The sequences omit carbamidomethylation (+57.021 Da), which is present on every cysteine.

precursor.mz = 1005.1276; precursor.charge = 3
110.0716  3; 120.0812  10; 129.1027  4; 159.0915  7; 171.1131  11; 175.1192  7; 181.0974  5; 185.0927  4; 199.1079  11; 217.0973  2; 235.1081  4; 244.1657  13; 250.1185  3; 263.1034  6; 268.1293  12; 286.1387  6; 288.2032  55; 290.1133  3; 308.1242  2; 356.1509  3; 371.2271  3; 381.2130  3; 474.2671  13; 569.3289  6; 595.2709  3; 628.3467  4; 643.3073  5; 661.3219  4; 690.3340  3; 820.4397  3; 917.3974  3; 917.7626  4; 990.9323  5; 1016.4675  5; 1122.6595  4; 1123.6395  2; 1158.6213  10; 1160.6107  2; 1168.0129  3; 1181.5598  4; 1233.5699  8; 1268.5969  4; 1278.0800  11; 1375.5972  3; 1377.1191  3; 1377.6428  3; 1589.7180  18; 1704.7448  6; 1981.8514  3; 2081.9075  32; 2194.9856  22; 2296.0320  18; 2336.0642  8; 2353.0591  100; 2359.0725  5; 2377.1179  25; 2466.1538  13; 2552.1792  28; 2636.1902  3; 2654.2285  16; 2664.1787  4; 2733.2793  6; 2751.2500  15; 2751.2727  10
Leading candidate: FDPTSLGTLTFEDTSNRDYYTDADIR [firm, 99%]
PTMs: none
Elemental formula: C131H193N33O49
Precursor mass error: -0.5 ppm
Intensity explained: 67%
Bonds covered: 15 of 25
Protein's organism: Trypanosoma brucei
Order not fixed by the main ion series: F1-D2, T4-S5, T14-D18, Y19-D22, A23-D24
Peak assignments: 120.0812 -> imm F | 171.1131 -> int(LG) | 175.1192 -> y1 | 181.0974 -> int(PT-H2O) | 199.1079 -> int(PT) | 235.1081 -> a2 | 263.1034 -> b2 | 268.1293 -> int(PTS-H2O) | 286.1387 -> int(PTS) | 288.2032 -> y2 | 474.2671 -> y4 | 643.3073 -> b6-H2O | 661.3219 -> b6 | 917.3974 -> y15 2+ | 917.7626 -> y24 3+ | 990.9323 -> y16 2+ | 1016.4675 -> y8 | 1233.5699 -> y21 2+ | 1589.7180 -> y13 | 1704.7448 -> y14 | 2081.9075 -> y17 | 2194.9856 -> y18 | 2296.0320 -> y19 | 2353.0591 -> y20 | 2466.1538 -> y21 | 2636.1902 -> y23-H2O | 2654.2285 -> y23 | 2733.2793 -> y24-H2O | 2751.2727 -> y24

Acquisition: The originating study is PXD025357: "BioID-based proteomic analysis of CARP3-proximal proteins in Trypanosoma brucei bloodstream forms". The material is from Trypanosoma brucei. Recorded for this sample: material: cells; time: bloodstream form. Cleavage enzyme: trypsin. What were the spectra measured on? Q Exactive. These are deconvoluted peaks, so an ion of higher charge, the precursor included, can appear at its 1+ m/z.